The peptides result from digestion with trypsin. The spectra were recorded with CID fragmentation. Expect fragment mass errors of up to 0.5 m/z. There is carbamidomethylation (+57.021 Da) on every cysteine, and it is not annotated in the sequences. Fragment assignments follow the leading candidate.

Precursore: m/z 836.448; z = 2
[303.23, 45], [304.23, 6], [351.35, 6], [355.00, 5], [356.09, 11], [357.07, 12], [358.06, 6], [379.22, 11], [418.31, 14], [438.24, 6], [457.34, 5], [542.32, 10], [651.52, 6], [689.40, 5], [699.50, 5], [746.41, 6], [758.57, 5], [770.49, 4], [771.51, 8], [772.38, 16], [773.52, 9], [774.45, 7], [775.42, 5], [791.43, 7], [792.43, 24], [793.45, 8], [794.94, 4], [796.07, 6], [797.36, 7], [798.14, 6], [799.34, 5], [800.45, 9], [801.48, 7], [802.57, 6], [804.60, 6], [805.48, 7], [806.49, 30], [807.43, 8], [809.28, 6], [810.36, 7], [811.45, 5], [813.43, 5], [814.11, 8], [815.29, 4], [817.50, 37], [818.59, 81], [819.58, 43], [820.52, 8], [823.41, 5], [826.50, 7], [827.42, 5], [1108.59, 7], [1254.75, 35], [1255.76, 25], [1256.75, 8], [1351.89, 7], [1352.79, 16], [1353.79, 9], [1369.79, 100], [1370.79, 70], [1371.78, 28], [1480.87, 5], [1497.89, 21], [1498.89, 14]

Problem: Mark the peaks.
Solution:
mz,ion
303.23,y2
356.09,b3
418.31,y3
699.50,b6
758.57,y14^2
770.49,b7
1254.75,b12
1255.76,b12 iso1
1351.89,b13-18
1352.79,b13-17
1353.79,b13-17 iso1
1369.79,b13
1370.79,b13 iso1
1480.87,b14-17
1497.89,b14
1498.89,b14 iso1

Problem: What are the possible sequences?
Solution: RAQPFVAAANIDDKR
P(correct): 99%

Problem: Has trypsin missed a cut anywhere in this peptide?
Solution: Missed after R1 and K14; count 2.

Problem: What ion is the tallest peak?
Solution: mz=1369.79; ion=b13; description=the first 13 residues (RAQPFVAAANIDD), charge 1+

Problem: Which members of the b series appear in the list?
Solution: b3, b6, b7, b12, b13 and b14.

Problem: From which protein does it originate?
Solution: Isoform 2 of PDZ and LIM domain protein 3 (PDLIM3, Q53GG5-2), residues 122 to 136 (not unique: other genes encoding it, 1).